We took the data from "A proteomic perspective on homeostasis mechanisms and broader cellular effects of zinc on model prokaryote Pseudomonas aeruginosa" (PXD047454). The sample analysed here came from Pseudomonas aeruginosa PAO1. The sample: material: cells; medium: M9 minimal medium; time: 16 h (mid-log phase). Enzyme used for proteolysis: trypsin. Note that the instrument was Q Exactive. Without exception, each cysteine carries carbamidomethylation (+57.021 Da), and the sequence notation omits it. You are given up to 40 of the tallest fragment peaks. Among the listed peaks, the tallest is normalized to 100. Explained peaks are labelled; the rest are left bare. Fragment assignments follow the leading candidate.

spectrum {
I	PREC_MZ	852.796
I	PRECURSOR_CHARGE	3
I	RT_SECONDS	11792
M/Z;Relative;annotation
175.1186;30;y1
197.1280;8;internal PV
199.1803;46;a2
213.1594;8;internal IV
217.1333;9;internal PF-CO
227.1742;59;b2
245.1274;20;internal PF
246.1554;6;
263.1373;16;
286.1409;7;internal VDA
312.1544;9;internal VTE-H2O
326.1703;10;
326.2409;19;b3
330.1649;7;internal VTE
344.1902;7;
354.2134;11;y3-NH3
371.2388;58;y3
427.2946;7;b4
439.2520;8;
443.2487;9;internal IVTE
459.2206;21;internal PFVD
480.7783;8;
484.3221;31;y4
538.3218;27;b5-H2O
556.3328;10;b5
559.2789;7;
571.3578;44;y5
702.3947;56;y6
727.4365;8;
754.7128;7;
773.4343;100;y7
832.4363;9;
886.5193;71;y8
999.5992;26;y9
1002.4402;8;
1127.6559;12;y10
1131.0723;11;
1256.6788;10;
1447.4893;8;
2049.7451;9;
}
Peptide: LIVTEPFVDAGTGEQILAMSLPVR
Match confidence: confident, 99%
Mods: none
Calculated mass: 2555.3669 Da
Intensity explained: 84%
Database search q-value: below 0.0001
Protein match: Methyl-accepting chemotaxis protein PctC (pctC, Q9HW93)
Protein's organism: Pseudomonas aeruginosa
Neutral mass: 2555.366 Da